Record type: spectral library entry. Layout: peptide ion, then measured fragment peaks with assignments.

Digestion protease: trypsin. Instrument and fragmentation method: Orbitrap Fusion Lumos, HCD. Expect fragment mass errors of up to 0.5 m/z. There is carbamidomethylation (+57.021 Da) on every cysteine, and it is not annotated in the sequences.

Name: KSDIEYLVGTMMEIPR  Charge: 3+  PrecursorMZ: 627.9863
200.2 26
207.1 21
228.1 13
272.2 33 y2
375.2 17
385.3 26 y3
388.7 10 y6++
402.2 10
444.3 13 b4
458.7 14
514.3 54 y4
515.3 19 y4 iso1
572.4 18
573.3 22 b5
610.4 10 b11-H2O++
645.4 100 y5
646.4 37 y5 iso1
736.4 66 b6
737.4 26 b6 iso1
776.4 43 y6
777.4 17 y6 iso1
821.5 14 a7
849.5 86 b7
850.5 37 b7 iso1
877.5 16 y7 or y15++
916.5 33
917.5 14
934.5 68 y8
935.5 38 y8 iso1
936.4 11
948.5 20 b8
949.5 24
950.5 10
1005.6 16 b9
1015.6 22 y9-H2O
1016.6 11 y9-H2O iso1
1033.6 17 y9
1088.6 19 b10-H2O
1089.6 10 b10-H2O iso1
1106.6 13 b10
Conf.: 99%

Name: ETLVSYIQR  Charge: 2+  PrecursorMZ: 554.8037
159.0 16
185.1 12
187.1 17
213.1 24 b2-H2O
231.1 9 b2
244.1 9
256.1 14
257.1 9
258.1 10
326.2 18 b3-H2O
342.2 13
346.2 13
408.9 15
416.3 10 y3
417.8 61
418.8 9
457.9 14
493.3 11
524.3 10
579.4 19 y4
622.4 15
666.4 100 y5
667.4 40 y5 iso1
695.1 9
723.7 21
724.5 18
725.4 16
737.4 29
738.4 9
765.5 50 y6
766.5 20 y6 iso1
774.2 23
834.5 62
835.4 31
836.4 9
878.6 26 y7
879.5 13 y7 iso1
887.5 9
888.5 18
889.5 9
Conf.: 99%

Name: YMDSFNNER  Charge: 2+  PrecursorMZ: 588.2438
175.1 13 y1
187.2 14
219.2 43
244.2 18
245.1 6
246.2 9
267.1 38 a2
268.1 6
274.1 7
275.2 6
345.2 8
358.3 9
360.3 6
389.2 6
410.3 6 b3
437.1 7
475.5 6
532.3 14 y4
552.4 6
553.4 6
570.3 17
571.3 12
579.5 6 prec-H2O++
582.7 6
659.5 8
679.4 15 y5
710.4 6
766.4 35 y6
767.3 15 y6 iso1
800.2 7
801.1 8
863.3 8 y7-H2O
864.4 6
881.5 100 y7
882.4 44 y7 iso1
902.4 16
903.4 9
960.5 13
1012.5 28 y8
1013.6 11 y8 iso1
Conf.: 99%

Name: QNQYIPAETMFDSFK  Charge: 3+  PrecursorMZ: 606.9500
169.2 30
243.2 27 b2
294.3 15 y2
298.2 40
353.2 16 b3-H2O
354.2 57 b3-NH3
371.3 49 b3
372.4 15 b3 iso1
381.3 48 y3
406.3 16
489.3 18
496.3 34 y4
516.3 42 b4-H2O
517.3 47 b4-NH3
534.4 93 b4
535.3 23 b4 iso1
578.0 59
587.0 69 y10++
588.1 15
619.4 14 a5
629.4 29 b5-H2O
630.3 35 b5-NH3
643.4 100 y5
644.4 34 y5 iso1
647.4 82 b5
648.3 28 b5 iso1
774.5 63 y6
775.4 25 y6 iso1
875.5 81 y7
876.5 39 y7 iso1
986.5 25 y8-H2O
1004.5 66 y8
1005.5 30 y8 iso1
1057.5 16 y9-H2O
1075.5 45 y9
1076.5 29 y9 iso1
1154.6 25 y10-H2O
1155.6 19 y10-H2O iso1
1172.6 52 y10
1173.6 36 y10 iso1
Conf.: 99%